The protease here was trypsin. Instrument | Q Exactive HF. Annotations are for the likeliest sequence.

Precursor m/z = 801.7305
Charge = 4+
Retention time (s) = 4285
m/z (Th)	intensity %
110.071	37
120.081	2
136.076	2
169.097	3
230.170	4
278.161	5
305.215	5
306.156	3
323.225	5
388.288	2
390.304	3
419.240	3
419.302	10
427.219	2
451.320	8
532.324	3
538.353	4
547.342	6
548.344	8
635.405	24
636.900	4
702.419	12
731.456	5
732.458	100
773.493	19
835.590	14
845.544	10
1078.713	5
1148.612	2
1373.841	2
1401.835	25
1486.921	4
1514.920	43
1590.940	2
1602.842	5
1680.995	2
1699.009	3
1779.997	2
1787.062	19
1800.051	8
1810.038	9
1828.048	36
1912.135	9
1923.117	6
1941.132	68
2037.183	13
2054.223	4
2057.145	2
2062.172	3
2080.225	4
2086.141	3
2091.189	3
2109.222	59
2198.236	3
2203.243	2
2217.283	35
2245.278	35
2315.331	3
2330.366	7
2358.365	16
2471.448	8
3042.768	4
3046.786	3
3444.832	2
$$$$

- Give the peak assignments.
  451.320,y1
538.353,y2
635.405,y3
732.458,y4
845.544,y5
548.344,y7^2
1078.713,b4
636.900,b6^2
1401.835,b7
1514.920,b8
1699.009,b10
1828.048,b11
1941.132,b12
2109.222,b14
1680.995,b10-H2O
1810.038,b11-H2O
1923.117,b12-H2O
1373.841,a7
1486.921,a8
1800.051,a11
169.097,internal-PA
306.156,internal-PAH
419.240,internal-LPAH
427.219,internal-ELPS
532.324,internal-PAHLL
110.071,Imm-H
305.215,whole tag

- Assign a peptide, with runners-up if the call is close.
  (+304.21)-VK(+304.21)LEGHELPSELPAHLLPPSK(+304.21)
Match probability: 99%

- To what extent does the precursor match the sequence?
  The calculated m/z comes out at 801.7298, for an error of +0.9 ppm.

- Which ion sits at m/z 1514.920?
  The peak at m/z 1514.920 is the ion b8, which here means the first 8 residues (VKLEGHEL), charge 1+.